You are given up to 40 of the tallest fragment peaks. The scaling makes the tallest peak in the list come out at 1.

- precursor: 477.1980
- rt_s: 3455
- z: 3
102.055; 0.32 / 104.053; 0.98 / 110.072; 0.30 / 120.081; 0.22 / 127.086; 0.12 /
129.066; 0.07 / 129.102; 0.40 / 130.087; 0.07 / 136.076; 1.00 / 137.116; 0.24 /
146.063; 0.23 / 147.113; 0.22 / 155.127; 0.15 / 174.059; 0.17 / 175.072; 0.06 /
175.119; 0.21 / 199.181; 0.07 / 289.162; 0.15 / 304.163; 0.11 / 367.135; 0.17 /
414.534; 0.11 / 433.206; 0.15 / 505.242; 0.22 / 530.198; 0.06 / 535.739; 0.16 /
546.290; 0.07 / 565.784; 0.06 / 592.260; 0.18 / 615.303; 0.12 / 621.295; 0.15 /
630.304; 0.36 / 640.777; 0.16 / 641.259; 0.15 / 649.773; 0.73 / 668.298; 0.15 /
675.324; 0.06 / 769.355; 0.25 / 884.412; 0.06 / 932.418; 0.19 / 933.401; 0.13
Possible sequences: {"MN(deam)GGHYTYSENR": "99%"}
Theoretical neutral mass: 1428.5728 Da | Backbone bonds with an ion: 8 of 11 | From protein: Parkinson disease protein 7 (PARK7, Q99497) | Position in protein: 134-145 | Species: Homo sapiens | Observed mass: 1428.572 Da
Peak identities:
102.055,immonium E
104.053,immonium M
110.072,immonium H
136.076,immonium Y
175.119,y1
289.162,y2
367.135,N(deam)GGH internal
505.242,y4
592.260,y10++
640.777,y11-H2O++
641.259,y11-NH3++
649.773,y11++
668.298,y5
769.355,y6
932.418,y7

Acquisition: Sampled organism(s): Homo sapiens. The sample: material: prostate tissue (FFPE); method: Super-SILAC spike-in, Q Exactive; extract: whole cell protein extract, FASP, SAX fractionated. Fragmentation was done with HCD.